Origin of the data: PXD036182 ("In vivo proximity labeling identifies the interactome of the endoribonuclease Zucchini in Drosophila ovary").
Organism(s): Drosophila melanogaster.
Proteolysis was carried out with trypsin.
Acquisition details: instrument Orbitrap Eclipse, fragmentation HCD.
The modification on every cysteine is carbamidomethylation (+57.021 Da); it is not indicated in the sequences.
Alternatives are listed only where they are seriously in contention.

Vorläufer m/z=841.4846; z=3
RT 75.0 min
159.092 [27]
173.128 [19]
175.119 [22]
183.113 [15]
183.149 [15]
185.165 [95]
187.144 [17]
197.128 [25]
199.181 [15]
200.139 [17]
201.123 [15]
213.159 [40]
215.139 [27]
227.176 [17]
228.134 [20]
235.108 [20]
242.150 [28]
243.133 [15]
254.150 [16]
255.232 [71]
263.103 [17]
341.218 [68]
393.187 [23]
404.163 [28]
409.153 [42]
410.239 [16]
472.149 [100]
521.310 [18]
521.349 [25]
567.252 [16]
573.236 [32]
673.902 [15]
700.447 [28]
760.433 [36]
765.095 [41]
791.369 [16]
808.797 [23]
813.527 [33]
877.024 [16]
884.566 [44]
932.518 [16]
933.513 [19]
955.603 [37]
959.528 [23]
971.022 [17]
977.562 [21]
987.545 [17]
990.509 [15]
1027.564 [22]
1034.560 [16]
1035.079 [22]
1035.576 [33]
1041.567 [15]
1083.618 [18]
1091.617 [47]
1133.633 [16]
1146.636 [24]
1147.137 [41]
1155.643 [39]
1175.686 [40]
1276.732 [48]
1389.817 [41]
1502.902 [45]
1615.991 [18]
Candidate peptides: {"VIQIDNSHIILTGYAALNKLLGR": "high"}
Modifications: none | Elemental formula: C114H192N32O32 | Explained intensity: 55% | Backbone bonds with an ion: 15 of 22 | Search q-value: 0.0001 | Protein: Acetyl-CoA carboxylase, isoform A (Acc, A1Z784) | Position in protein: 1969-1991 | Residues the ladder does not order: V1-I2, N6-S7, G13-Y14, N18-G22
Assigned peaks:
175.119: y(1)
185.165: a(2)
187.144: LT-CO internal
197.128: LT-H2O internal
199.181: II-CO internal
200.139: LN-CO internal
213.159: b(2)
215.139: LT internal
227.176: II internal
228.134: LN internal
235.108: YA internal
242.150: IQ internal
341.218: b(3)
700.447: y(6)
813.527: y(7)
877.024: y(16)++
884.566: y(8)
955.603: y(9)
977.562: y(18)++
1035.079: y(19)++
1035.576: y(19)++ isotope
1091.617: y(20)++
1133.633: b(10)
1146.636: y(21)-H2O++
1147.137: y(21)-NH3++
1155.643: y(21)++
1175.686: y(11)
1276.732: y(12)
1389.817: y(13)
1502.902: y(14)
1615.991: y(15)